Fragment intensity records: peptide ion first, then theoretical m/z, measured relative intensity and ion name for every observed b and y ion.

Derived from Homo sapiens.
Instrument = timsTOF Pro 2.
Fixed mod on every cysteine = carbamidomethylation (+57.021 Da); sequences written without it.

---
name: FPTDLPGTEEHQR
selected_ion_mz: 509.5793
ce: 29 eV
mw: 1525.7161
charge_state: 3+
masses: [303.178, 346.176, 400.188, 428.699, 440.236, 461.203, 477.225, 533.767, 569.279, 574.287, 612.780, 641.805, 690.331, 698.322, 728.361, 799.369, 829.409, 856.391, 953.444, 958.452, 1181.555]
heights: [22, 26, 34, 33, 72, 27, 100, 35, 29, 24, 35, 35, 50, 25, 19, 17, 20, 54, 50, 19, 19]
annotation: ["y2", "b3", "y6²⁺", "y7²⁺", "y3", "b4", "y8²⁺", "y9²⁺", "y4", "b5", "b11²⁺", "y11²⁺", "y12²⁺", "y5", "b7", "y6", "b8", "y7", "y8", "b9", "y10"]

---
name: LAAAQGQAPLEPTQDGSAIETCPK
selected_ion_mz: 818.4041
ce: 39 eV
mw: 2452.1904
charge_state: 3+
masses: [404.196, 455.261, 505.244, 539.248, 603.277, 634.286, 640.341, 702.327, 711.378, 747.371, 808.431, 818.408, 823.391, 905.440, 907.435, 921.515, 962.461, 1050.558, 1077.488, 1135.042, 1205.547, 1306.594, 1403.647]
heights: [23, 25, 100, 38, 43, 62, 45, 50, 89, 10, 32, 41, 81, 36, 23, 38, 36, 64, 33, 45, 28, 24, 65]
annotation: ["y3", "b5", "y4", "y10²⁺", "y11²⁺", "y5", "b7", "y13²⁺", "b8", "y6", "b9", "y7", "y15²⁺", "y8", "y17²⁺", "b10", "y9", "b11", "y10", "y22²⁺", "y11", "y12", "y13"]

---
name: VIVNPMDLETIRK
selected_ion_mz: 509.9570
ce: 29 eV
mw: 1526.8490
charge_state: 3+
masses: [416.298, 426.271, 517.346, 523.324, 551.800, 608.821, 646.388, 658.356, 691.379, 714.898, 759.472, 769.391, 874.499, 1005.540, 1102.593]
heights: [44, 38, 88, 28, 49, 65, 30, 100, 23, 72, 24, 37, 78, 22, 17]
annotation: ["y3", "b4", "y4", "b5", "y9²⁺", "y10²⁺", "y5", "y11²⁺", "b12²⁺", "y12²⁺", "y6", "b7", "y7", "y8", "y9"]

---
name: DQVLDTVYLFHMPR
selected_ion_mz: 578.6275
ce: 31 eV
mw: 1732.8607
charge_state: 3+
masses: [244.093, 343.161, 400.715, 403.212, 482.247, 540.271, 571.272, 639.819, 687.340, 696.361, 771.388, 800.424, 934.452, 963.487, 1062.555]
heights: [75, 57, 84, 83, 84, 47, 84, 38, 28, 100, 69, 29, 41, 41, 73]
annotation: ["b2", "b3", "y6²⁺", "y3", "y7²⁺", "y4", "b5", "y10²⁺", "y5", "y11²⁺", "b7", "y6", "b8", "y7", "y8"]

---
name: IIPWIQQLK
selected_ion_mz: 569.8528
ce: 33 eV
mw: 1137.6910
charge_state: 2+
masses: [260.197, 388.255, 516.314, 629.398, 815.477, 912.530, 1025.614]
heights: [82, 45, 51, 100, 39, 33, 31]
annotation: ["y2", "y3", "y4", "y5", "y6", "y7", "y8"]

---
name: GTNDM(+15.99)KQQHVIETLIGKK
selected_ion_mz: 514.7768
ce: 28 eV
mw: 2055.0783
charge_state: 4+
masses: [275.208, 332.229, 445.313, 460.201, 528.730, 749.851, 791.335]
heights: [64, 54, 44, 100, 52, 59, 52]
annotation: ["y2", "y3", "y4", "b8²⁺", "b9²⁺", "b13²⁺", "b7"]

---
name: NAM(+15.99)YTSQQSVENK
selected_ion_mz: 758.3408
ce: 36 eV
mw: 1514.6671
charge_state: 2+
masses: [333.123, 390.198, 496.186, 576.299, 597.234, 704.357, 832.416, 919.448, 1020.496, 1183.559, 1255.526, 1330.594, 1369.569]
heights: [100, 37, 55, 51, 50, 73, 49, 85, 70, 65, 39, 96, 61]
annotation: ["b3", "y3", "b4", "y5", "b5", "y6", "y7", "y8", "y9", "y10", "b11", "y11", "b12"]